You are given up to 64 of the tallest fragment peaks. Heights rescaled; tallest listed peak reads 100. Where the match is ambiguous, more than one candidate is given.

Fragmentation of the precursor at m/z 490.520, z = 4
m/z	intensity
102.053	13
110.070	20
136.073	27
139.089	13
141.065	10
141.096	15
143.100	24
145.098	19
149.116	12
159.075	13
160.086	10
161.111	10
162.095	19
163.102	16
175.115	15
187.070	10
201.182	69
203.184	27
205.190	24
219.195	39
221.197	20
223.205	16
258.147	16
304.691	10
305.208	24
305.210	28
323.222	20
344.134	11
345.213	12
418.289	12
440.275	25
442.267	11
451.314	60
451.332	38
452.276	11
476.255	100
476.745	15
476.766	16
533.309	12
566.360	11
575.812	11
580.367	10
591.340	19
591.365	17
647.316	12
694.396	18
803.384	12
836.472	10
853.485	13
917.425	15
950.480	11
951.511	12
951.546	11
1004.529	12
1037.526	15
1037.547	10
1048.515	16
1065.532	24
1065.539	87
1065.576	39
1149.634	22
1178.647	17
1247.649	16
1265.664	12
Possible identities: {"(+304.21)-FRPMDNLSGGEK(+304.21)": "very high"}
Formula: C71[13C]14H139N23[15N]2O25S
Calculated mass: 1958.0505 Da
Share of listed intensity explained: 34%
Cleavages seen: 9 of 11
From protein: Structural maintenance of chromosomes protein (SMC1A, A0ABI7W7H7)
Taxon: Felis catus
What each peak is:
451.314 → y1
580.367 → y2
694.396 → y4
452.276 → b1
304.691 → b2++
836.472 → b4
951.511 → b5
476.255 → b5++
1065.539 → b6
1178.647 → b7
1265.664 → b8
591.365 → b2-NH3
1048.515 → b6-NH3
1247.649 → b8-H2O
1037.547 → a6
102.053 → imm(E)
305.210 → cleaved tag

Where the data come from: organism=Felis catus. Conditions of this sample: time: 7 days post-infection. Protein digestion was performed with trypsin. Spectra from TripleTOF 5600.